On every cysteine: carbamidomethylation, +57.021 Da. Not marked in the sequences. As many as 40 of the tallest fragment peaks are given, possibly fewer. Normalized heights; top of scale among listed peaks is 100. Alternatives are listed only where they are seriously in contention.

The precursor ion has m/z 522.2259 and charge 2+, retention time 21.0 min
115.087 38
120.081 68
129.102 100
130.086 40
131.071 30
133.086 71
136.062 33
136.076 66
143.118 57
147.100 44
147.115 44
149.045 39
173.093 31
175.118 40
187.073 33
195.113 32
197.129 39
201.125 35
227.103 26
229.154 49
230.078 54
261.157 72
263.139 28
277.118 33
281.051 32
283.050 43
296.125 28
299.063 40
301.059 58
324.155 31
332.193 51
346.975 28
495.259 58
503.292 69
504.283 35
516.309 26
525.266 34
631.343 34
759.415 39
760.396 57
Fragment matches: y1-18 = 129.102; y1-17 = 130.086; imm. Y = 136.076; y1 = 147.115; b2 = 230.078; y3 = 261.157; y4 = 332.193; y5 = 495.259
Best candidate: DNTW[Dioxidation]YAGGK
Confidence: 0.90
Modified residues: dioxidation on W4
Elemental formula: C45H62N12O17
Error: +1.6 ppm
Intensity explained: 28%
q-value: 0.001
Precursor neutral mass: 1042.437 Da

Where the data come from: Proteolysis: trypsin. Spectra from Orbitrap Exploris 240, fragmentation method HCD.